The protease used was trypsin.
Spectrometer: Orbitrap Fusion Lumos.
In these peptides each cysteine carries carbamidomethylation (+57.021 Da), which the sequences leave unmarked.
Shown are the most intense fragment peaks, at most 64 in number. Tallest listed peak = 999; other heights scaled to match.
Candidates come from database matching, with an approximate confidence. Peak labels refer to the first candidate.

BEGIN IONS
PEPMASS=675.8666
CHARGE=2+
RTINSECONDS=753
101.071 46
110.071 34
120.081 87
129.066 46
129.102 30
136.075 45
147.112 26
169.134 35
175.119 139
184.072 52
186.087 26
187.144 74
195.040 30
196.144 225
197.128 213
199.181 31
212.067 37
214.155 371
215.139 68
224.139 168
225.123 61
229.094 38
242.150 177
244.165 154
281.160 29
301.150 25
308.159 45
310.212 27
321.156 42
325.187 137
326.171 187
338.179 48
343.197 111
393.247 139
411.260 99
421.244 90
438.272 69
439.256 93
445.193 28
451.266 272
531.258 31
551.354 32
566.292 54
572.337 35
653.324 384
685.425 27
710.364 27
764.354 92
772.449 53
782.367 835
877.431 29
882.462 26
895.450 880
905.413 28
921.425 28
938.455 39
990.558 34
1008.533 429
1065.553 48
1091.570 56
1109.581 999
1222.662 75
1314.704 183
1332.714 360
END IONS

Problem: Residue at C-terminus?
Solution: Arginine, R.

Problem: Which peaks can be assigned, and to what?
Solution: 175.12 (y1), 338.18 (y2), 451.27 (y3), 566.29 (y4), 653.32 (y5), 782.37 (y6), 895.45 (y7), 1008.53 (y8), 1109.58 (y9), 1222.66 (y10), 242.15 (b2), 343.20 (b3), 321.16 (y2-NH3), 764.35 (y6-H2O), 1091.57 (y9-H2O), 224.14 (b2-H2O), 225.12 (b2-NH3), 325.19 (b3-H2O), 326.17 (b3-NH3), 438.27 (b4-H2O), 439.26 (b4-NH3), 551.35 (b5-H2O), 882.46 (b8-H2O), 101.07 (a1), 214.16 (a2), 187.14 (int(LT-CO)), 197.13 (int(LT-H2O)), 215.14 (int(LT)), 445.19 (int(LESD)), 136.08 (imm. Y)

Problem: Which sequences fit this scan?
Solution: QLTLLESDLYR
Match probability: 99%

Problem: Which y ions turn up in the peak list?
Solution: y1, y2, y3, y4, y5, y6, y7, y8, y9 and y10.

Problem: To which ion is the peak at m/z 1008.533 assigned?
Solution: The m/z 1008.533 peak is y8, meaning the last 8 residues (LLESDLYR), charge 1+.

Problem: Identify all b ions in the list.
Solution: b2 and b3.

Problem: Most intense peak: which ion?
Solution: The ion observed at m/z 1109.581 is y9. It represents the last 9 residues (TLLESDLYR), charge 1+.